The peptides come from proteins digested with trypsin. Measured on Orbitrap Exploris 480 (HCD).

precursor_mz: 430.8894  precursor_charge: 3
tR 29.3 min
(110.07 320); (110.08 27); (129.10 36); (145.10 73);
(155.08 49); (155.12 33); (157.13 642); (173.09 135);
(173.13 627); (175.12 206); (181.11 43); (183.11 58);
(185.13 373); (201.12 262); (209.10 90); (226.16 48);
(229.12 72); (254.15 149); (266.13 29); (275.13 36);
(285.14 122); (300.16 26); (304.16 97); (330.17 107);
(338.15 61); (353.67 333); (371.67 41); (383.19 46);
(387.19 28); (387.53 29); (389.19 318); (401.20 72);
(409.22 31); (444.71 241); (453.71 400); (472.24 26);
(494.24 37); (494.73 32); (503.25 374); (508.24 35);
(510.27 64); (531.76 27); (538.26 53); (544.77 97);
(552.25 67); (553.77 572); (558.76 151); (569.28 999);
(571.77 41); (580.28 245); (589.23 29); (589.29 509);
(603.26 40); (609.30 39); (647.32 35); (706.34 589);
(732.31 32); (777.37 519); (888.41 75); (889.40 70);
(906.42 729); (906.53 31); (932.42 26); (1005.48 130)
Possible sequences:
1. IATVEAHHQER (99%)
PTMs: none
Formula: C54H87N19O18
Theoretical neutral mass: 1289.6476 Da
Precursor mass error: -1.0 ppm
Share of listed intensity explained: 90%
Bonds covered: 9 of 10
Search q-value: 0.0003
Order taken from the database: H8-Q9
Matched peaks: H immonium = 110.07, AT-CO internal = 145.10, AT-H2O internal = 155.08, a2 = 157.13, AT internal = 173.09, TV-CO internal = 173.13, y1 = 175.12, AH-CO internal = 181.11, TV-H2O internal = 183.11, b2 = 185.13, TV internal = 201.12, AH internal = 209.10, VE internal = 229.12, HQ internal = 266.13, HH internal = 275.13, y4^2+ = 285.14, VEA internal = 300.16, y2 = 304.16, TVE internal = 330.17, EAH internal = 338.15, y5^2+ = 353.67, y6^2+ = 389.19, ATVE internal = 401.20, y7-H2O^2+ = 444.71, y7^2+ = 453.71, y8-H2O^2+ = 494.24, y8-NH3^2+ = 494.73, y8^2+ = 503.25, y9-H2O^2+ = 544.77, y4-NH3 = 552.25, y9^2+ = 553.77, y4 = 569.28, y10-H2O^2+ = 580.28, y10^2+ = 589.29, y5 = 706.34, y6 = 777.37, y7-H2O = 888.41, y7-NH3 = 889.40, y7 = 906.42, y8 = 1005.48